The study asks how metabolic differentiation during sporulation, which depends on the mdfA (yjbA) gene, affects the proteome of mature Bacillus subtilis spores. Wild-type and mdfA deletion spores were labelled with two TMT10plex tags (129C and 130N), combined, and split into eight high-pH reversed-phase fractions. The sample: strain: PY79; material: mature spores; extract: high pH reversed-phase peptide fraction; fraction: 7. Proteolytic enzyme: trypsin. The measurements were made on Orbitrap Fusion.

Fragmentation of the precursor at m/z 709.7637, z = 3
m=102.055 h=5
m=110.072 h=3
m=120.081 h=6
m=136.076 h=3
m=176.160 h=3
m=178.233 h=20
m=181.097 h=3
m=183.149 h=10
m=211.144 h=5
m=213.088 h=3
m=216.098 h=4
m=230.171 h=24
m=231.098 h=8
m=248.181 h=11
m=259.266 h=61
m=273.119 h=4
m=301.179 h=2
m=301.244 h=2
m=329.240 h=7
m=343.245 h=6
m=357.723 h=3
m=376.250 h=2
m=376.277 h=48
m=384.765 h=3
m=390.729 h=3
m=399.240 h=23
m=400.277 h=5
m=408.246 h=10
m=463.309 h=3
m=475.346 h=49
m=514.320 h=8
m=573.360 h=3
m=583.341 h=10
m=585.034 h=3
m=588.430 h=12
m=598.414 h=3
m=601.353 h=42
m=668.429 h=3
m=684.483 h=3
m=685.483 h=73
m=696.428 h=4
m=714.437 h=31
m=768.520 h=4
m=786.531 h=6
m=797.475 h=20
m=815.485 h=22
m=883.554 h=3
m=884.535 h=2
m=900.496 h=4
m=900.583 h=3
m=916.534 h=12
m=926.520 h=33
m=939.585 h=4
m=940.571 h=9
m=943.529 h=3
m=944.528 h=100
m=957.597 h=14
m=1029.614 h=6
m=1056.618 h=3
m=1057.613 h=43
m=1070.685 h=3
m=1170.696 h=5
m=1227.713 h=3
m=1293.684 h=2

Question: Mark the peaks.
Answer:
376.277,y1
475.346,y2
588.430,y3
685.483,y4
343.245,y4^2
786.531,y5
900.583,y6
957.597,y7
1070.685,y8
329.240,b1
400.277,b2
514.320,b3
601.353,b4
714.437,b5
815.485,b6
944.528,b7
1057.613,b8
1170.696,b9
1227.713,b10
768.520,y5-H2O
384.765,y5-H2O^2
883.554,y6-NH3
939.585,y7-H2O
940.571,y7-NH3
583.341,b4-H2O
696.428,b5-H2O
797.475,b6-H2O
926.520,b7-H2O
301.244,a1
573.360,a4
916.534,a7
1029.614,a8
183.149,PI-CO internal
211.144,PI internal
213.088,TE-H2O internal
216.098,NT internal
231.098,TE internal
273.119,ANS internal
102.055,imm E
230.171,whole tag

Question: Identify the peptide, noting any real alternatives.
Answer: [TMT6plex]-VANSITELIGNTPIVK[TMT6plex]
Probability: 0.99

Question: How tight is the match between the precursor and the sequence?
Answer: Calc. m/z 709.7645, error -1.1 ppm.